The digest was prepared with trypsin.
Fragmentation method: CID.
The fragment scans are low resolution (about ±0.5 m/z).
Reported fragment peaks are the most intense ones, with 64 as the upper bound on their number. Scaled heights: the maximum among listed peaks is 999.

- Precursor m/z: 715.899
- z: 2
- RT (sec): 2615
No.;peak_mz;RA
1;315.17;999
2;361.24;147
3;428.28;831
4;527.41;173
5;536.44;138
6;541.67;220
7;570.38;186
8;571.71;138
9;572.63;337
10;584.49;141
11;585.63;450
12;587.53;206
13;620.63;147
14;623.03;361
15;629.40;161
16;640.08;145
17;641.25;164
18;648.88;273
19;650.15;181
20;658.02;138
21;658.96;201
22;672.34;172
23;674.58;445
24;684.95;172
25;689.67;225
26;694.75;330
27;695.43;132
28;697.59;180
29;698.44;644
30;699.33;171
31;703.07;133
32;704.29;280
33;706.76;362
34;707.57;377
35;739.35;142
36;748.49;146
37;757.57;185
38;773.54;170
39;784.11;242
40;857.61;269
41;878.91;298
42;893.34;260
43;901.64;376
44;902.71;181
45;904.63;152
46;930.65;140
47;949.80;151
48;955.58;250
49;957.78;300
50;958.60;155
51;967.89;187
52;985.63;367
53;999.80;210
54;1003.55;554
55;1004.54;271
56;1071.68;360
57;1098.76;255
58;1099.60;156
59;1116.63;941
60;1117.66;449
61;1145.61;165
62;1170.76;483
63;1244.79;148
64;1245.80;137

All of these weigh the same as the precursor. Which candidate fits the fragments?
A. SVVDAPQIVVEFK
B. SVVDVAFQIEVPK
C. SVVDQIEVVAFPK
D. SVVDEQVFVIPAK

Option D. Matching the b and y ions to the spectrum gives 5 for A, 6 for B, 5 for C and 15 for D.

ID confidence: 0.99
Fragment annotation:
ion	m/z
y3+	315.17
b10+	1116.63
y4+	428.28
b9+	1003.55
b10+ isotope	1117.66
y6+	674.58
y8+	901.64
prec-H2O++	706.76
y11++	623.03
b9+ isotope	1004.54
y8+ isotope	902.71
y5+	527.41
y7+	773.54
y10+	1145.61
b6-NH3+	641.25
y11+	1244.79
b7-H2O+	739.35
y11+ isotope	1245.80